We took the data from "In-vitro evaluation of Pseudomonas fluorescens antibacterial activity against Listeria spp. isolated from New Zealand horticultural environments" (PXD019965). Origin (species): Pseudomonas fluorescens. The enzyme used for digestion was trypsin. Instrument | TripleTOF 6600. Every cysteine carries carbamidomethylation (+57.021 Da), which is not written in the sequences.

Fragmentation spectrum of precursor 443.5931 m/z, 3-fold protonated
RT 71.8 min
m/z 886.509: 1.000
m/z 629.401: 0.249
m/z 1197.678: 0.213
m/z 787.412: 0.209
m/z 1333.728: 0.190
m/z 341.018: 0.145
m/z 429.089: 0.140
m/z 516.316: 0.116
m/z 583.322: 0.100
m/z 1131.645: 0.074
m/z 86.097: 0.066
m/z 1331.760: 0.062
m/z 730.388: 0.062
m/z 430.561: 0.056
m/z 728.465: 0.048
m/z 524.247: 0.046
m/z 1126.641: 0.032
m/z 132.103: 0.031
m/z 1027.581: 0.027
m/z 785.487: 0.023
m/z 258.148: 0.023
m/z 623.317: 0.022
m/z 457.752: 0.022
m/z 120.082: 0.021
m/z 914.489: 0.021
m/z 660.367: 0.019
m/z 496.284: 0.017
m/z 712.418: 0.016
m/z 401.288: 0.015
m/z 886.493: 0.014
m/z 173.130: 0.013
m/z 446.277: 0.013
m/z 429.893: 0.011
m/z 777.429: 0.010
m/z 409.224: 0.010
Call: VLHLQEGHLVAI (90%)
PTMs: none | Molecular formula: C61H101N17O16 | Theoretical neutral mass: 1327.7612 Da | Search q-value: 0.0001 | Source protein: Lipoprotein-releasing system ATP-binding protein LolD (lolD, C3K4W5)
Peaks accounted for:
b11: 1197.678
imm L/I: 86.097
b10: 1126.641
y1: 132.103
b9: 1027.581
b8^2: 457.752
b8: 914.489
a8: 886.493
b7: 777.429